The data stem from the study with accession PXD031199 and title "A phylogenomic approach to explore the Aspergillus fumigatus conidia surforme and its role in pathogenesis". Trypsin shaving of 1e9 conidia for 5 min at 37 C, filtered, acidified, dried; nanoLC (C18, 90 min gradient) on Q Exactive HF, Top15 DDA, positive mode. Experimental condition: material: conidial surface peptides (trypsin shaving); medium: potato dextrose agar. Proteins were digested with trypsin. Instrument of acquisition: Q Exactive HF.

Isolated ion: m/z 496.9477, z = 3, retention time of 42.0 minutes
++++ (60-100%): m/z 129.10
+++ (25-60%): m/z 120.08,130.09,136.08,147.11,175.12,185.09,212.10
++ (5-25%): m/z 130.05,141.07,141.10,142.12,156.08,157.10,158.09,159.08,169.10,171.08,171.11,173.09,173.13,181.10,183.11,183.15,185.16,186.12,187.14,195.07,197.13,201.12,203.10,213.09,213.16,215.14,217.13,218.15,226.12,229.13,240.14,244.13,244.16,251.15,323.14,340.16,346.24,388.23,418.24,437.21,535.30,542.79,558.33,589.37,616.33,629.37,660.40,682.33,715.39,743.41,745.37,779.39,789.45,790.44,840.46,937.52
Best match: IVPNQPPNAGLNVR (prob. 99%)
Modifications: none
Molecular formula: C65H109N21O19
Monoisotopic mass: 1487.8209 Da
Intensity explained: 21%
Cleavages seen: 8 of 13
Precursor neutral mass: 1487.821 Da
Identified fragments:
- 158.09: y1-NH3
- 175.12: y1
- 185.16: a2
- 213.16: b2
- 340.16: int. PNQ
- 388.23: y3
- 437.21: int. PNQP
- 558.33: y5
- 629.37: y6
- 743.41: y7
- 840.46: y8
- 937.52: y9